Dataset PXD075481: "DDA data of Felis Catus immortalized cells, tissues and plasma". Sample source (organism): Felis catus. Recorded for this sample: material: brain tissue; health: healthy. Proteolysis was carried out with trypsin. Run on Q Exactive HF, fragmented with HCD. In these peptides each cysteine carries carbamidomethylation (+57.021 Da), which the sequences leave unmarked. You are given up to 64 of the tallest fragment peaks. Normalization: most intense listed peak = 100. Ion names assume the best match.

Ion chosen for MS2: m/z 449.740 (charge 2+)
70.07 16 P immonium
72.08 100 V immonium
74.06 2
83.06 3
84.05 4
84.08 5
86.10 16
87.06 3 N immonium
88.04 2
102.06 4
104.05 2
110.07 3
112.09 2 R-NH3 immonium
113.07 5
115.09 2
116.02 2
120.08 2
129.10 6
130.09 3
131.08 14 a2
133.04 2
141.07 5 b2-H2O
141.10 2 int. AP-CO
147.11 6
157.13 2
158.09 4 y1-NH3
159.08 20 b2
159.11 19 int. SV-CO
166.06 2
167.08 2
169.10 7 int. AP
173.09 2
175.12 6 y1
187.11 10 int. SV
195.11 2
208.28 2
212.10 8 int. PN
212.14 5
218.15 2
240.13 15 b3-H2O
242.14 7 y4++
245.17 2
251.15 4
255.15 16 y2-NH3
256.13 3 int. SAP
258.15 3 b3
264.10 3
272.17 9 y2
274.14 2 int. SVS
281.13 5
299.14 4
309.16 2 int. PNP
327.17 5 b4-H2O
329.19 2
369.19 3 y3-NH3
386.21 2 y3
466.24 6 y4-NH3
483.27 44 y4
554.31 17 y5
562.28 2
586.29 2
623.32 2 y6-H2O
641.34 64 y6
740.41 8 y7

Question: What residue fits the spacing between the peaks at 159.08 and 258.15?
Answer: Spacing 99.07 -> valine (V), residue mass 99.07.

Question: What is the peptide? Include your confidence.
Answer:
1. ASVSAPNPR (near certain, 99%)

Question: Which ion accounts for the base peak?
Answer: It is V immonium at m/z 72.08: the immonium ion of valine.

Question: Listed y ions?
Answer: y1, y2, y3, y4, y5, y6 and y7.

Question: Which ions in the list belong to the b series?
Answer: b2 and b3.

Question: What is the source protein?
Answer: Valine--tRNA ligase (VARS1, A0ABI7Y7N7), residues 327 to 335.